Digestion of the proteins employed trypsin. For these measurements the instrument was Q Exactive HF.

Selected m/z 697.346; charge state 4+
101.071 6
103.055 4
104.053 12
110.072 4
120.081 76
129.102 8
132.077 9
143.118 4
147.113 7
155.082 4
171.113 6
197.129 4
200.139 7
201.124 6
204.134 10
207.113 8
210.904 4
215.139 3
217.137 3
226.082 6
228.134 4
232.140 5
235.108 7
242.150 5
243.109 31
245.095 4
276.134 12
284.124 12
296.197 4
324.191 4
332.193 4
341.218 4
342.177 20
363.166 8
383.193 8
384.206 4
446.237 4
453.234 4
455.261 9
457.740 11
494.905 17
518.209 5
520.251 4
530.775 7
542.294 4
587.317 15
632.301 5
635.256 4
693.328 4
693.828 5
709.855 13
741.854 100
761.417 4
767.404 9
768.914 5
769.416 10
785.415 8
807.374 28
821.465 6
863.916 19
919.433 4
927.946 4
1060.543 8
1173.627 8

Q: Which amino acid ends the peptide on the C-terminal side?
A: Residue: lysine (K).

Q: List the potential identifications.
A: NQVLSGVSFQLMPGEVHALM(+15.99)GENGAGK
Confidence: 99%

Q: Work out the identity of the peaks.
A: 147.113 [y1]; 204.134 [y2]; 332.193 [y4]; 446.237 [y5]; 632.301 [y7]; 693.328 [y14^2]; 741.854 [y15^2]; 494.905 [y15^3]; 807.374 [y16^2]; 863.916 [y17^2]; 927.946 [y18^2]; 243.109 [b2]; 342.177 [b3]; 455.261 [b4]; 542.294 [b5]; 785.415 [b8]; 1060.543 [b10]; 1173.627 [b11]; 129.102 [y1-18]; 709.855 [y15-64^2]; 919.433 [y18-17^2]; 226.082 [b2-17]; 767.404 [b8-18]; 155.082 [int(PG)]; 200.139 [int(QV-28)]; 201.124 [int(LS)]; 207.113 [int(SF-28)]; 228.134 [int(QV)]; 235.108 [int(SF)]; 242.150 [int(QL)]; 276.134 [int(FQ)]; 284.124 [int(PGE)]; 341.218 [int(QVL)]; 363.166 [int(SFQ)]; 383.193 [int(PGEV)]; 520.251 [int(PGEVH)]; 101.071 [imm. Q]; 104.053 [imm. M]; 110.072 [imm. H]; 120.081 [imm. F]; 693.828 [y14^2+i]

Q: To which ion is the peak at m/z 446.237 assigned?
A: The ion at m/z 446.237 is y5, corresponding to the last 5 residues (NGAGK), charge 1+.

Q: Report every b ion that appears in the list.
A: b2, b3, b4, b5, b8, b10 and b11.

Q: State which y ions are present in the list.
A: y1, y2, y4, y5, y7, y14, y15, y16, y17 and y18.

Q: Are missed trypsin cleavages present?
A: There are none.